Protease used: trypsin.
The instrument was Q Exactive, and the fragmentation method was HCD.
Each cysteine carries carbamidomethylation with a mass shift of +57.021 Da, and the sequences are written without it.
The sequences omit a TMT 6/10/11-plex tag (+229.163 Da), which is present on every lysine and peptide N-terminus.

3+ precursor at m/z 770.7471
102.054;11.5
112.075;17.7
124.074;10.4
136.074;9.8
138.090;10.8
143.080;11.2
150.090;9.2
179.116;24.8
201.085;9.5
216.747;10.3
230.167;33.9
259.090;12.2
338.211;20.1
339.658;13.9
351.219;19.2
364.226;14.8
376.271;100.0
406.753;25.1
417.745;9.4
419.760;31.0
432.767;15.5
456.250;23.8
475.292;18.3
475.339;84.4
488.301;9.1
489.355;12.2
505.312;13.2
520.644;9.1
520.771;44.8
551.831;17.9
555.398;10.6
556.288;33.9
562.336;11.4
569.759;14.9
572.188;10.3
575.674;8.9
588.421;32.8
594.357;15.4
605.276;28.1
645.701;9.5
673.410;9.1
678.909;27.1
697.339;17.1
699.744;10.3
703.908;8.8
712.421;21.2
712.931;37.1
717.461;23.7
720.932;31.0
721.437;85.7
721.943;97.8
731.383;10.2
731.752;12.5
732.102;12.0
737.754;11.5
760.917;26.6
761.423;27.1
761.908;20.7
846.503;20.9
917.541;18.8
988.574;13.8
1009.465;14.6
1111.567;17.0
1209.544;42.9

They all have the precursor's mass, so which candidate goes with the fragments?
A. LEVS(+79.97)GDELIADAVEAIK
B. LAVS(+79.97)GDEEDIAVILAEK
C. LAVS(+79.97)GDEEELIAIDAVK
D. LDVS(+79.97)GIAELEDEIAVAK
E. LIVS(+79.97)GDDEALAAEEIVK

E fits best. For the b and y ions, the match counts are 2 for A, 2 for B, 2 for C, 1 for D and 10 for E.

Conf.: 0.99
Explained peaks: 102.054 immonium E, 230.167 cleaved tag, 376.271 y1, 475.339 y2, 555.398 b3, 588.421 y3, 717.461 y4, 846.503 y5, 917.541 y6, 988.574 y7, 1009.465 b7, 1111.567 b9-H3PO4, 1209.544 b9